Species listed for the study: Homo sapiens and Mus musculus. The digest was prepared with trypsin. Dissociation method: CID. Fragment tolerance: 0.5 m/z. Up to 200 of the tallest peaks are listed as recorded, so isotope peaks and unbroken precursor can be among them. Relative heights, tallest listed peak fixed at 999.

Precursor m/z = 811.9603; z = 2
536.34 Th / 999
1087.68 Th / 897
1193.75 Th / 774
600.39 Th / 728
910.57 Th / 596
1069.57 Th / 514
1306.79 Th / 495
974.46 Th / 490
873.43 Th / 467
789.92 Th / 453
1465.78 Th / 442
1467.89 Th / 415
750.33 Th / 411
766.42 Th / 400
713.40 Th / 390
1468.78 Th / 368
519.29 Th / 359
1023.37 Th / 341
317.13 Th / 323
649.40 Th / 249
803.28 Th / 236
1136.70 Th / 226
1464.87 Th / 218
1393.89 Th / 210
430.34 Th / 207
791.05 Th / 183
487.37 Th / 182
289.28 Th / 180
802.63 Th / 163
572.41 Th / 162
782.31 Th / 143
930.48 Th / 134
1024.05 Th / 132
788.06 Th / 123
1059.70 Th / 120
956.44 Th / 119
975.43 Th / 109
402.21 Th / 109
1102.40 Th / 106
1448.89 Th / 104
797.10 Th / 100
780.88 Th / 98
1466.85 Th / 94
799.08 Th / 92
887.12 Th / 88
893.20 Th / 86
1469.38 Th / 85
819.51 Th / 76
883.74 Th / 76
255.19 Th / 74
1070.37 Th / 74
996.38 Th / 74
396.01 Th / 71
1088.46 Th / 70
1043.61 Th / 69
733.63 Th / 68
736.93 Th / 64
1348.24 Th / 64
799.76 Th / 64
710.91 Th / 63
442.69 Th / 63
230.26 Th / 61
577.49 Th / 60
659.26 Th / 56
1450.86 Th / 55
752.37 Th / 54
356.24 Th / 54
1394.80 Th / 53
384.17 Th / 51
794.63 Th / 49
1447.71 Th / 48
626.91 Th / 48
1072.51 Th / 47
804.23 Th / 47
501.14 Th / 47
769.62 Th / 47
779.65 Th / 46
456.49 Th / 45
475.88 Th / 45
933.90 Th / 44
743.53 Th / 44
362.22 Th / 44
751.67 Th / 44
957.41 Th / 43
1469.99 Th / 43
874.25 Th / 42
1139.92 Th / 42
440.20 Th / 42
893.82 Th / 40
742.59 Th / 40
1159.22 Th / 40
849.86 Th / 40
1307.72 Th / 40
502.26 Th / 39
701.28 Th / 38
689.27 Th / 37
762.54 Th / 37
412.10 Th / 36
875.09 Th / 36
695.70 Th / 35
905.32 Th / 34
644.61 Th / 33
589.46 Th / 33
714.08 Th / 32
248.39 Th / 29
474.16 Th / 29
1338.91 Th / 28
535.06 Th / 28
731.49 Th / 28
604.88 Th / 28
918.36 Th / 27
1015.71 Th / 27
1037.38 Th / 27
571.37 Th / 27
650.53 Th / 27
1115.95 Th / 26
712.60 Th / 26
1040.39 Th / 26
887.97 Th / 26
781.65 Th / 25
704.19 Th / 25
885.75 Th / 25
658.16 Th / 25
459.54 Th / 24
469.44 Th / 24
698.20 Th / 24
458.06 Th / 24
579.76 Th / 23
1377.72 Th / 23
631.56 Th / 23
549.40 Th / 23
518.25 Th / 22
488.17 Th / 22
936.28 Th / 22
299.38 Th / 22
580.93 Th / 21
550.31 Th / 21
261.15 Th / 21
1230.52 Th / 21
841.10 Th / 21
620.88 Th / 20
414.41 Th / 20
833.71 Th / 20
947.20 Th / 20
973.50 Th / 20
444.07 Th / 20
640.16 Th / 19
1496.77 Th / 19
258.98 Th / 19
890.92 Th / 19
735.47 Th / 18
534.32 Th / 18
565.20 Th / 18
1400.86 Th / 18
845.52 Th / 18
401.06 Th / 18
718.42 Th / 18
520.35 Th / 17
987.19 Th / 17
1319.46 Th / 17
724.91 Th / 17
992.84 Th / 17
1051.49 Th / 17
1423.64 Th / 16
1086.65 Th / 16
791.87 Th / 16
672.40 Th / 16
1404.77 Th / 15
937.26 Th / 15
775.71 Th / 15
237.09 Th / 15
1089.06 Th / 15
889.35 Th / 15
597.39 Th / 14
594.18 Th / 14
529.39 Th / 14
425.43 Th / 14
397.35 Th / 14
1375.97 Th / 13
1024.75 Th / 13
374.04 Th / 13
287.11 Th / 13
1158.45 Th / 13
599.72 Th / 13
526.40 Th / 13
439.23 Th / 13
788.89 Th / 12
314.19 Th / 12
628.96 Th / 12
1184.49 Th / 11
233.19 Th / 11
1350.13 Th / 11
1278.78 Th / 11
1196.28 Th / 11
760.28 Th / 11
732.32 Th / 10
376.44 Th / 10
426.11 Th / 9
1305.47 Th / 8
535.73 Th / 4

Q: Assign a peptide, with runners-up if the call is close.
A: [TMT6plex]-SIGLLC[Carbamidomethyl]TIPYTR (confidence 99%)

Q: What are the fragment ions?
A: y4+ 536.34 | b8+ 1087.68 | y10+ 1193.75 | b4+ 600.39 | y7+ 910.57 | b8-H2O+ 1069.57 | y11+ 1306.79 | b7+ 974.46 | b6+ 873.43 | y6+ 750.33 | b5+ 713.40 | y8+ 1023.37 | b1+ 317.13 | y5+ 649.40 | p-H2O++ 803.28 | y9+ 1136.70 | b2+ 430.34 | b3+ 487.37 | a1+ 289.28 | a4+ 572.41 | a8+ 1059.70 | b7-H2O+ 956.44 | b7+ isotope 975.43 | a2+ 402.21 | b11+ 1448.89 | b8-H2O+ isotope 1070.37 | b7-H2O+ isotope 957.41 | b6+ isotope 874.25 | y11+ isotope 1307.72 | y5+ isotope 650.53 | b3-H2O+ 469.44 | b3+ isotope 488.17